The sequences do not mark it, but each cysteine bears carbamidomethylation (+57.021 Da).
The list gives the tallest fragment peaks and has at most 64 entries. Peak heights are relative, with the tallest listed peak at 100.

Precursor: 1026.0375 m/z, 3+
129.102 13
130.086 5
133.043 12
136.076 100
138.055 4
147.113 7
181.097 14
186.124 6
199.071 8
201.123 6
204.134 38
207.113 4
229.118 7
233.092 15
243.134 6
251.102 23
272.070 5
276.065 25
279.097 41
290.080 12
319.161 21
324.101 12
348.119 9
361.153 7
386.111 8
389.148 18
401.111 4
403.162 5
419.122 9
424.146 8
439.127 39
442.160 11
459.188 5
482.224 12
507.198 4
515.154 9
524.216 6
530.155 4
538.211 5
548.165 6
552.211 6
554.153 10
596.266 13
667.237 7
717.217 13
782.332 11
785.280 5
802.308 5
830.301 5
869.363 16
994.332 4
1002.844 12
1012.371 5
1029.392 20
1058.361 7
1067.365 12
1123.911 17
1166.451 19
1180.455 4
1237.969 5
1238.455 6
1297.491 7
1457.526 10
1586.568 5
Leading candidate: YDYCDILECEEECMHCSGENYDGK
How sure: 99%
Modified residues: only the fixed ones
Elemental formula: C124H178N32O50S5
Monoisotopic mass: 3075.0973 Da
Precursor error: -2.2 ppm
Bonds covered: 19 of 23
Species: Homo sapiens
Order taken from the database: Y1-D2, C9-E11, G18-E19
Annotated peaks:
147.113 y1+
204.134 y2+
319.161 y3+
482.224 y4+
596.266 y5+
782.332 y7+
869.363 y8+
1029.392 y9+
1166.451 y10+
1297.491 y11+
1457.526 y12+
1586.568 y13+
1002.844 y16++
1067.365 y17++
1123.911 y18++
1180.455 y19++
1237.969 y20++
279.097 b2+
442.160 b3+
717.217 b5+
830.301 b6+
129.102 y1-H2O+
130.086 y1-NH3+
186.124 y2-H2O+
1012.371 y9-NH3+
785.280 y13-NH3++
994.332 y16-NH3++
1058.361 y17-H2O++
424.146 b3-H2O+
251.102 a2+
802.308 a6+
201.123 internal-DI-CO
229.118 internal-DI
243.134 internal-LE
272.070 internal-EC-H2O
276.065 internal-CD
290.080 internal-EC
324.101 internal-YC
389.148 internal-CDI
401.111 internal-ECE-H2O
403.162 internal-LEC
419.122 internal-ECE
439.127 internal-DYC
548.165 internal-ECEE
552.211 internal-YCDI
554.153 internal-DYCD
133.043 imm(C(cam))
136.076 imm(Y)

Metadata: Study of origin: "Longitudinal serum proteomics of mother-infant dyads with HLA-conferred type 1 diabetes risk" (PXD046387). Source species: Homo sapiens. Proteins were subjected to digestion with trypsin. The peptide ions were fragmented by HCD; the mass spectrometer was Q Exactive HF.